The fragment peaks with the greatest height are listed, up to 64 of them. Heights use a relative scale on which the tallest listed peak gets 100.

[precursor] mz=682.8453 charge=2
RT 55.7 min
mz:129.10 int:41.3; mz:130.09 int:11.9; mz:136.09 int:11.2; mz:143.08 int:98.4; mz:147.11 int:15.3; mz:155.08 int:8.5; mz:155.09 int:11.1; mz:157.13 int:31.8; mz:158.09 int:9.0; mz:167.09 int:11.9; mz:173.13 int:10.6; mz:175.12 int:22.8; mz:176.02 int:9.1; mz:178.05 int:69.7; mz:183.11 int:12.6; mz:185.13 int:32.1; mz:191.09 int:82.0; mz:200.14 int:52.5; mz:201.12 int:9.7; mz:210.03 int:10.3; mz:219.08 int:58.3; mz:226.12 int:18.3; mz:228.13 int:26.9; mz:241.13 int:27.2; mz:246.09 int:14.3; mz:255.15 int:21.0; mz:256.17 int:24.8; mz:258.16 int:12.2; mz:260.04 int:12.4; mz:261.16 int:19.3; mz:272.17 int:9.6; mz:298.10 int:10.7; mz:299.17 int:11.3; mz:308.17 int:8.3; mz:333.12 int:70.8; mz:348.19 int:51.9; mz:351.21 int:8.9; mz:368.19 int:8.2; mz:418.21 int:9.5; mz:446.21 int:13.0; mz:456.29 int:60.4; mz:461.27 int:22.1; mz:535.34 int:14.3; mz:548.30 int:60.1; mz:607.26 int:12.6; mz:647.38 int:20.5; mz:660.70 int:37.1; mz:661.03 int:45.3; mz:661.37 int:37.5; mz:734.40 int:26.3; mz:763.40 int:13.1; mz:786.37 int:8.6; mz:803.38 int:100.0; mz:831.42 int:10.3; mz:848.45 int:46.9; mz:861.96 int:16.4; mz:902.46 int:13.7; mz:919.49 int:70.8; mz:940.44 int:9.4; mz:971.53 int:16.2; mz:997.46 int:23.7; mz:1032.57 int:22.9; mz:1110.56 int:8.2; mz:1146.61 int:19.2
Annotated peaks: 129.10 (y1-H2O); 130.09 (y1-NH3); 147.11 (y1); 191.09 (a2); 219.08 (b2); 261.16 (y2); 299.17 (NLA internal); 333.12 (b3); 348.19 (y3); 418.21 (a4); 446.21 (b4); 461.27 (y4); 548.30 (y5); 647.38 (y6); 734.40 (y7); 831.42 (y8-NH3); 848.45 (y8); 902.46 (y9-NH3); 919.49 (y9); 1032.57 (y10); 1146.61 (y11)
Putative peptide: SMNLANSVSLSNK
Assignment confidence: very high, 99%
Modifications: none; Molecular formula: C55H97N17O21S; Precursor error: -0.4 ppm; Explained intensity: 41%; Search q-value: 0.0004; Measured neutral mass: 1363.676 Da

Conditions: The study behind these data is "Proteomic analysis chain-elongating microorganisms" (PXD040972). Sample conditions: organism: Clostridium kluyveri-dominated enrichment culture; material: cell pellet; medium: mineral medium. Enzymatic digestion was performed using trypsin. Instrument: Q Exactive, HCD.